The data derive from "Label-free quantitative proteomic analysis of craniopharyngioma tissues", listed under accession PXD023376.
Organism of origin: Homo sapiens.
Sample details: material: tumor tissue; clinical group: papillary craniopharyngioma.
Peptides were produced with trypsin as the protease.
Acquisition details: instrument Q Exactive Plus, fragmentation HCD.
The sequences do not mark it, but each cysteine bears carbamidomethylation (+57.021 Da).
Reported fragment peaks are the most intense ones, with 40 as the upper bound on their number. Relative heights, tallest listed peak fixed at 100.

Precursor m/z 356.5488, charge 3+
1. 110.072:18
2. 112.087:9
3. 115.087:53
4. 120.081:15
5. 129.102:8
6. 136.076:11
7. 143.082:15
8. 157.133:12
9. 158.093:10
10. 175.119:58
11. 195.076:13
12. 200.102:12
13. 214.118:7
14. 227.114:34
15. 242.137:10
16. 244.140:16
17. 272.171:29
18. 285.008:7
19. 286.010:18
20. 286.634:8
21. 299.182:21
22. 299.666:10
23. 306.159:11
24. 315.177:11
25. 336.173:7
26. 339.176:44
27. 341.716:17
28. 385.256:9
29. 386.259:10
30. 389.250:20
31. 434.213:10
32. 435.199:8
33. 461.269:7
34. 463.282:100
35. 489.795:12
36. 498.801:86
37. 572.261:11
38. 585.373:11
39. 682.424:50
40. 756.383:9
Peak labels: y1 +R 175.119 | y3 +TL 389.250 | y5 +PV 585.373 | y6 +P 682.424 | y6(2+) 341.716 | y8(2+) +SR 463.282 | y9(2+) +A 498.801 | b2 +AA 143.082 | b5(2+) +SRP 242.137 | y1-NH3 158.093 | y9-H2O(2+) 489.795 | a2 115.087 | SR internal 244.140 | ASR internal 315.177 | imm. R-NH3 112.087
Proposed peptide: AASRPPVTLR
P(correct): 99%
Precursor mass error: -0.1 ppm; Matched intensity: 58%; Bonds covered: 6 of 9; Measured neutral mass: 1066.625 Da; Cleavage: one end was not made by the enzyme; Stretches of unproven order: S3-R4, P6-V7, T8-L9